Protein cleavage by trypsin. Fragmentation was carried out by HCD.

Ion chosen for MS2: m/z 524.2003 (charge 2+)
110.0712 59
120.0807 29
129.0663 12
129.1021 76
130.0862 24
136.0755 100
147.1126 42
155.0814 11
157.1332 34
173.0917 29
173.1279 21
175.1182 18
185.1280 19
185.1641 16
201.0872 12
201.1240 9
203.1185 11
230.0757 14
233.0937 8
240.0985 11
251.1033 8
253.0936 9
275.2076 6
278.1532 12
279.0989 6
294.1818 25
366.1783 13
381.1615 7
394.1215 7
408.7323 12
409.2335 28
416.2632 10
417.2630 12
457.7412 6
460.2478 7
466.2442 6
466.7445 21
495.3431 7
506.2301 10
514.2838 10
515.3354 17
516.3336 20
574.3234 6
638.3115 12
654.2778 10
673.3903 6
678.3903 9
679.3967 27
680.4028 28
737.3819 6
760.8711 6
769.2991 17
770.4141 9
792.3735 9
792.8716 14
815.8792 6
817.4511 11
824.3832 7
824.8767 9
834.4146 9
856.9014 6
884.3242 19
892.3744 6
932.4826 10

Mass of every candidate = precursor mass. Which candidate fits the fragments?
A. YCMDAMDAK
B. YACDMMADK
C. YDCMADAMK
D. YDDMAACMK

The answer is D.

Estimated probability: 0.99
Peak identities:
m/z 147.1126: y1
m/z 278.1532: y2
m/z 381.1615: y3
m/z 654.2778: y6
m/z 769.2991: y7
m/z 884.3242: y8
m/z 279.0989: b2
m/z 394.1215: b3
m/z 129.1021: y1-H2O
m/z 130.0862: y1-NH3
m/z 251.1033: a2
m/z 136.0755: immonium Y